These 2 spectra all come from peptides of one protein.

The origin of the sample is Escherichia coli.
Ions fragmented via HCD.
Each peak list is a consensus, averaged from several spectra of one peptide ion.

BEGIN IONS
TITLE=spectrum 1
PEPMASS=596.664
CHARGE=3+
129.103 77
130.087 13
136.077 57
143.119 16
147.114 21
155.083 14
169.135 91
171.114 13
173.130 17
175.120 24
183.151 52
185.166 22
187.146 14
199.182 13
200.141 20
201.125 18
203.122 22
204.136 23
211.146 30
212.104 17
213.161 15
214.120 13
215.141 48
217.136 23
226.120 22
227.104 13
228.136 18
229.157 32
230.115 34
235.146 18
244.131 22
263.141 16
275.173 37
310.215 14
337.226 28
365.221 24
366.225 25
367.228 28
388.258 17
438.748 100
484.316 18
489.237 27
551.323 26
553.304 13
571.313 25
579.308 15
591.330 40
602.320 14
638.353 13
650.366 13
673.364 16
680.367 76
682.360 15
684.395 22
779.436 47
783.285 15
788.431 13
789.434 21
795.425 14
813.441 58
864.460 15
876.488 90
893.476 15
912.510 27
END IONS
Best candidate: DDVKLIEVPVEYIAGK (confidence 99%)
Fragment assignments:
129.103 y1-H2O
130.087 y1-NH3
136.077 Y immonium
147.114 y1
204.136 y2
275.173 y3
388.258 y4
438.748 y8²⁺
484.316 int KLIE
489.237 int PVEY
551.323 y5
553.304 b5-H2O
571.313 b5
602.320 int PVEYI
673.364 int PVEYIA
680.367 y6
684.395 b6
779.436 y7
795.425 b7-H2O
813.441 b7
876.488 y8
912.510 b8

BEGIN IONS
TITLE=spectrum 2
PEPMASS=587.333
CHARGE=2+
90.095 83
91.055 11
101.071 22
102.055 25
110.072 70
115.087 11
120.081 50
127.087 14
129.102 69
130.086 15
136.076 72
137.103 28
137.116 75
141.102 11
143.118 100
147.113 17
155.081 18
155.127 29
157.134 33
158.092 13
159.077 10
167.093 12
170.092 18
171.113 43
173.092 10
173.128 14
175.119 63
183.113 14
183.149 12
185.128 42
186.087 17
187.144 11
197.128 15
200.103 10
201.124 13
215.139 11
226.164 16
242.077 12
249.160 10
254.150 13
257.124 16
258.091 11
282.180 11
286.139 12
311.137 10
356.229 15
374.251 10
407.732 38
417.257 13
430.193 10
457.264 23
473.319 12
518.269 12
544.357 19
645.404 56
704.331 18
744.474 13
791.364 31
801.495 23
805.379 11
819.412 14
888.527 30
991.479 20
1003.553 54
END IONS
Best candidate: AVDSGVTAVAKR (confidence 99%)
Fragment assignments:
143.118 a2
158.092 y1-NH3
171.113 b2
175.119 y1
286.139 b3
374.251 y3
430.193 b5
473.319 y4
544.357 y5
645.404 y6
744.474 y7
801.495 y8
888.527 y9
1003.553 y10

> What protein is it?
DNA-directed RNA polymerase subunit beta (rpoB, P0A8V2).

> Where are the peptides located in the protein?
DDVKLIEVPVEYIAGK (280-295), AVDSGVTAVAKR (709-720).

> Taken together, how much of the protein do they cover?
Together they cover 28 out of 1342 residues (2%).